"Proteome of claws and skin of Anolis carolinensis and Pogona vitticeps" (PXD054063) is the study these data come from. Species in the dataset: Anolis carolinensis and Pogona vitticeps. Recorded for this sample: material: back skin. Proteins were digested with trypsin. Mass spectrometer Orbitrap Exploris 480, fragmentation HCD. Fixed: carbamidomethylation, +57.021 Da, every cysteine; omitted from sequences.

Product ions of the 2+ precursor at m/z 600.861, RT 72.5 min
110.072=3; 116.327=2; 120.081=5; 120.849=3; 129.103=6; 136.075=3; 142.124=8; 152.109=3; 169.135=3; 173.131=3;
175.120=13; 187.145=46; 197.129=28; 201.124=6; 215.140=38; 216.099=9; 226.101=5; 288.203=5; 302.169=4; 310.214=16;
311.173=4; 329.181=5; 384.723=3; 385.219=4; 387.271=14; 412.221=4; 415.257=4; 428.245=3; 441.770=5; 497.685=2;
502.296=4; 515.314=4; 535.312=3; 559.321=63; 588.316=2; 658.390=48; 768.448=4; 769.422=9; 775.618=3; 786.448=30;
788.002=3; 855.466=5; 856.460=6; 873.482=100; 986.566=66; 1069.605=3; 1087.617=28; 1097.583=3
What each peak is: 175.120 (y1 +R), 288.203 (y2 +I), 387.271 (y3 +V), 502.296 (y4 +D), 559.321 (y5 +G), 658.390 (y6 +V), 786.448 (y7 +Q), 873.482 (y8 +S), 986.566 (y9 +L), 1087.617 (y10 +T), 215.140 (b2 +IT), 415.257 (b4 +LS), 768.448 (y7-H2O), 769.422 (y7-NH3), 384.723 (y7-H2O²⁺), 385.219 (y7-NH3²⁺), 855.466 (y8-H2O), 856.460 (y8-NH3), 428.245 (y8-H2O²⁺), 1069.605 (y10-H2O), 535.312 (y10-H2O²⁺), 197.129 (b2-H2O), 310.214 (b3-H2O), 187.145 (a2), 173.131 (internal LS-CO), 201.124 (internal LS), 216.099 (internal SQ), 311.173 (internal LSQ-H2O), 329.181 (internal LSQ)
Top candidate: ITLSQVGDVIR (good)
Modifications: none | Chemical formula: C52H93N15O17 | Calculated monoisotopic mass: 1199.6874 Da | Bond coverage: 10 of 10 | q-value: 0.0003 | Protein: Calglandulin (MYL1, A0A6J0SRC1) | Location: 65-75 | Measured neutral mass: 1199.707 Da | Order not shown by the fragments: none